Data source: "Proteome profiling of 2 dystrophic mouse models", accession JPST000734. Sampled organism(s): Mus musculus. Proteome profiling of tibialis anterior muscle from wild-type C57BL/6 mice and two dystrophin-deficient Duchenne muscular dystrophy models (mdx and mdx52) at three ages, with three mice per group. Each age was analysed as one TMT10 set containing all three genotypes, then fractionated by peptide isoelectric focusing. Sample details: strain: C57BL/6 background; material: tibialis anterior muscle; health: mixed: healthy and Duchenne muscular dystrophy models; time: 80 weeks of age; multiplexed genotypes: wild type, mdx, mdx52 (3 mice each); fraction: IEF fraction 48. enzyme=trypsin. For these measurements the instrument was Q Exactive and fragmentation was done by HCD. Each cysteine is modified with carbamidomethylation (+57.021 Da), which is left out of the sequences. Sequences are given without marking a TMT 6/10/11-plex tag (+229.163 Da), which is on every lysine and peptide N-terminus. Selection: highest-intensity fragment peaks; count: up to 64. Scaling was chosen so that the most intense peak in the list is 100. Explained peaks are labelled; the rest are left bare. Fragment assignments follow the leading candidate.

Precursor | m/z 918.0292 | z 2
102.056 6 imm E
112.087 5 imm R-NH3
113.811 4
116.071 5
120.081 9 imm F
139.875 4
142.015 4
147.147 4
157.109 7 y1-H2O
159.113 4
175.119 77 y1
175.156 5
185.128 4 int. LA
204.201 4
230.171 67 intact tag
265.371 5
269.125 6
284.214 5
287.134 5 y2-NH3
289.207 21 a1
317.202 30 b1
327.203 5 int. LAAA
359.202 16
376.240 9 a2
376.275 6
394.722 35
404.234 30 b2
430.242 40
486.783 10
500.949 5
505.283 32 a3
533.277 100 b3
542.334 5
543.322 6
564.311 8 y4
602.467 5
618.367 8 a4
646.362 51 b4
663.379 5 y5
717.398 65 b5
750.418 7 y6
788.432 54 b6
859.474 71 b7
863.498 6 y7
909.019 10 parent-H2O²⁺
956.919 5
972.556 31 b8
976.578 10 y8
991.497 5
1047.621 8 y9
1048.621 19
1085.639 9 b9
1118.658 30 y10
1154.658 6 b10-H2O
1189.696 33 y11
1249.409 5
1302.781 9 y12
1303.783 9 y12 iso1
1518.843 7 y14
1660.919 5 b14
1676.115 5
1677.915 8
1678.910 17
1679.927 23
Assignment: SSELAAALLSVFLER
Match probability: 0.99
Chemical formula: C80[13C]4H140N19[15N]O25
Monoisotopic mass: 1834.0403 Da
Precursor error: +1.9 ppm
Share of listed intensity explained: 76%
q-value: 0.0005
From protein: Extended synaptotagmin-1 (Esyt1, Q3U7R1)
Residues the ladder does not order: F12-E14